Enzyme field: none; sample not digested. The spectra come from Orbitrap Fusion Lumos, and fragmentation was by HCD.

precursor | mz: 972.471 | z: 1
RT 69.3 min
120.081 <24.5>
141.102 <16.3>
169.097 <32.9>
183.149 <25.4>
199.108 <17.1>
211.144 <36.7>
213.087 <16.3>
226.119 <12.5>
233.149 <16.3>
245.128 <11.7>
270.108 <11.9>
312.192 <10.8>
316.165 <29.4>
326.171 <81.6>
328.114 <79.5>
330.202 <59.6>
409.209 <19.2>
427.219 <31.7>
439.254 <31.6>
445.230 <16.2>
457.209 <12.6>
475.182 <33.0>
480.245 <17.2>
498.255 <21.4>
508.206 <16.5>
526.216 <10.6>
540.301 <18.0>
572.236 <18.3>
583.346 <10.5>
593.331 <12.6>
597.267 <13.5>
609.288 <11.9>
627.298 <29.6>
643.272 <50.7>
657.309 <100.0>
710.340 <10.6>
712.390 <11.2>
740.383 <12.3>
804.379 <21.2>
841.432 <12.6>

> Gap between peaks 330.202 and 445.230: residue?
The step is 115.028; aspartate (D) has residue mass 115.027 and matches it.

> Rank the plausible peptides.
APFPDDPTL (confidence 0.99)

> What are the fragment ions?
233.149	y2
330.202	y3
445.230	y4
657.309	y6
804.379	y7
169.097	b2
316.165	b3
643.272	b6
312.192	y3-H2O
427.219	y4-H2O
141.102	a2
328.114	internal-PDD
457.209	internal-PFPD
475.182	internal-FPDD
526.216	internal-PDDPT
572.236	internal-PFPDD
120.081	immonium F

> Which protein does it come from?
Astrotactin-1 (ASTN1, O14525), residues 677 to 685.

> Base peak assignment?
m/z 657.309, ion y6, the last 6 residues (PDDPTL), charge 1+.

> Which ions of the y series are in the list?
y2, y3, y4, y6 and y7.

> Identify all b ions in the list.
b2, b3 and b6.